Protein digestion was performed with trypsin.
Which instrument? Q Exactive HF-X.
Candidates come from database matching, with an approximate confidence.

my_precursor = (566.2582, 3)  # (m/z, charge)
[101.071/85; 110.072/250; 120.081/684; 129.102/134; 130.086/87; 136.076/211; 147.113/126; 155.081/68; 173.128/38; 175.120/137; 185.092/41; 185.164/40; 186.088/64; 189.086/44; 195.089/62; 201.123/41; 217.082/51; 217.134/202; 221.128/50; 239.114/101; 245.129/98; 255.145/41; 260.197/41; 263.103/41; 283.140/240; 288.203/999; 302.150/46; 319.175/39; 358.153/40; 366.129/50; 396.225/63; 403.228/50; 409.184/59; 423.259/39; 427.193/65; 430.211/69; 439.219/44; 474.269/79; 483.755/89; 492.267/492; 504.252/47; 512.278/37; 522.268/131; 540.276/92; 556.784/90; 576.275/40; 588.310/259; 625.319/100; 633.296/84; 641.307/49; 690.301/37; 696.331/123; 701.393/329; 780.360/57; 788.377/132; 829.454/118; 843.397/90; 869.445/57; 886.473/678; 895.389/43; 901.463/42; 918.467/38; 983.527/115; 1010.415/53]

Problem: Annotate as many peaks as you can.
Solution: 120.081 = Imm-F, 110.072 = Imm-H, 136.076 = Imm-Y, 129.102 = y1-H2O, 522.268 = b5-H2O, 147.113 = y1, 239.114 = b2, 540.276 = b5, 130.086 = y1-NH3, 633.296 = y5, 427.193 = b4, 409.184 = b4-H2O, 780.360 = y6, 1010.415 = y8, 439.219 = y3, 895.389 = y7, 576.275 = y4, 512.278 = a5

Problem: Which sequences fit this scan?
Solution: HTTSIFDDFGHYEK
Match confidence: firm, 99%
Looks chimeric with: FPGQLNADLR, 2+, precursor 565.80. Ions: 175.120 = y1, 245.129 = b2, 288.203 = y2, 302.150 = b3, 403.228 = y3, 474.269 = y4, 588.310 = y5, 701.393 = y6, 829.454 = y7, 843.397 = b8, 886.473 = y8, 983.527 = y9